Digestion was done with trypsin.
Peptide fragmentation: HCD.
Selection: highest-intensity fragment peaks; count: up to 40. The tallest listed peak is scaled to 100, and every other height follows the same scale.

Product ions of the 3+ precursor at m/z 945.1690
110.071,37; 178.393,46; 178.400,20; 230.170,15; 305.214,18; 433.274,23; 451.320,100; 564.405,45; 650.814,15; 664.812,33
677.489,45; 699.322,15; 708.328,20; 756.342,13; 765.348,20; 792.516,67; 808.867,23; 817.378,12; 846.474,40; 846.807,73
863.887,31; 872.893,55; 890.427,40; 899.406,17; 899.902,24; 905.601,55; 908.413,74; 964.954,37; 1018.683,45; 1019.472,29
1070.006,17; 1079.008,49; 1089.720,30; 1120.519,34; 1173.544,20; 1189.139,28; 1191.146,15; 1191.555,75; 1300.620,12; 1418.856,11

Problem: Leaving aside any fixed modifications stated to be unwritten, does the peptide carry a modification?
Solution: Yes: a TMTpro tag on the N-terminus and a TMTpro tag on K20.

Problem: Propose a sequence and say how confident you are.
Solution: [+304.2071]-QNNNDETAHSNSQALLDLLK[+304.2071] (prob. 99%)

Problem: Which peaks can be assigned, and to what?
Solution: y1+ at 451.320 | b8+ at 1191.555 | b14++ at 908.413 | y4+ at 792.516 | b13++ at 872.893 | y5+ at 905.601 | b17++ at 1079.008 | y6+ at 1018.683 | y3+ at 677.489 | y2+ at 564.405 | b5+ at 890.427 | b15++ at 964.954 | imm(H) at 110.071 | b7+ at 1120.519 | b9++ at 664.812 | b13-H2O++ at 863.887 | y7+ at 1089.720 | b6+ at 1019.472 | b14-NH3++ at 899.902 | b1+ at 433.274 | b12++ at 808.867 | b8-H2O+ at 1173.544 | b10++ at 708.328 | b11++ at 765.348 | intact tag at 305.214 | b17-H2O++ at 1070.006 | b14-H2O++ at 899.406 | b10-H2O++ at 699.322 | b11-H2O++ at 756.342 | y10+ at 1418.856

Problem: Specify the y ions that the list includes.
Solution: y1, y2, y3, y4, y5, y6, y7 and y10.

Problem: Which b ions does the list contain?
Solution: b1, b5, b6, b7, b8, b9, b10, b11, b12, b13, b14, b15 and b17.

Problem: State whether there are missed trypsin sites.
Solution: No.